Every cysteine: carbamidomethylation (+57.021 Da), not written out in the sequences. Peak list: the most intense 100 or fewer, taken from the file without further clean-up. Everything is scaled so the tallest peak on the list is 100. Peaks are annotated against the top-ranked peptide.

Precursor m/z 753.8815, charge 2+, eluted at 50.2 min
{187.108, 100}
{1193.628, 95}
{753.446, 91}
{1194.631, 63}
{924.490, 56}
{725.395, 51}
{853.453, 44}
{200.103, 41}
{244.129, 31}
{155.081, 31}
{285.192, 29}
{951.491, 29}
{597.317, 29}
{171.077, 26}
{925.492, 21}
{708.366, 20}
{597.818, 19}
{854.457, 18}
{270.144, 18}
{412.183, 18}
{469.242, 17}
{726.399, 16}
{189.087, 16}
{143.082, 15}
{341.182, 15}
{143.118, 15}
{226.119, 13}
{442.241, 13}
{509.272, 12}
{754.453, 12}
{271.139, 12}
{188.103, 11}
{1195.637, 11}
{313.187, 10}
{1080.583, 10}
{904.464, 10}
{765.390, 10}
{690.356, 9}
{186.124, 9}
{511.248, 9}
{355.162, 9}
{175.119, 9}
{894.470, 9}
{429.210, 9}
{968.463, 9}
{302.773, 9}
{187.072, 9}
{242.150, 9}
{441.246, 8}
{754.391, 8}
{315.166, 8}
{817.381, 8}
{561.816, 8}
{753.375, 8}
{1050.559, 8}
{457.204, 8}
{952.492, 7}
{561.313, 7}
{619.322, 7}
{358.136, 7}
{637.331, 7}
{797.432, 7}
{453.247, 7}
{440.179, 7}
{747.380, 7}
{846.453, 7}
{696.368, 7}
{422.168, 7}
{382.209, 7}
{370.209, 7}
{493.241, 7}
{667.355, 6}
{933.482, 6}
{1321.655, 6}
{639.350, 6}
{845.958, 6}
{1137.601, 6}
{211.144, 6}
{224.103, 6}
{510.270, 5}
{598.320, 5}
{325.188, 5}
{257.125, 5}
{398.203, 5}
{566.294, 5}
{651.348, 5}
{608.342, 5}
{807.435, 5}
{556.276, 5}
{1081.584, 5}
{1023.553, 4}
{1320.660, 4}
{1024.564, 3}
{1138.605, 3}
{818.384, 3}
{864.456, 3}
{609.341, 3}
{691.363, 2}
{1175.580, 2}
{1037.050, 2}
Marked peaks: 187.108 y2; 244.129 y3; 315.166 y4; 639.350 y8; 696.368 y9; 894.470 y11; 951.491 y12; 1050.559 y13; 187.072 b2; 358.136 b4; 457.204 b5; 556.276 b6; 1320.660 b16; 226.119 y3-18; 933.482 y12-18; 440.179 b5-17; 1175.580 b14-17; 429.210 a5; 200.103 int(GAA); 257.125 int(GAAG); 271.139 int(NGV); 313.187 int(GVVG); 325.188 int(PVGA); 370.209 int(NGVV); 453.247 int(PVGAAG); 509.272 int(PTGPVG); 952.492 y12 isotope; 1321.655 b16 isotope
Top candidate: GENGVVGPTGPVGAAGPA
Probability correct: 99%
Could also be: none close
Theoretical neutral mass: 1505.7474 Da
Bond coverage: 10 of 17
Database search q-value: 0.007
From protein: Collagen alpha-2(I) chain (COL1A2, P08123)
Protein positions: 748-765
Precursor neutral mass: 1505.748 Da

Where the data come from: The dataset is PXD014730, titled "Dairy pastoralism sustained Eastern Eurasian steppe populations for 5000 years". Organism: Homo sapiens. Sample conditions: material: dental calculus; extract: demineralized, SP3 protein extraction. Protease: trypsin. Data were collected on Q Exactive.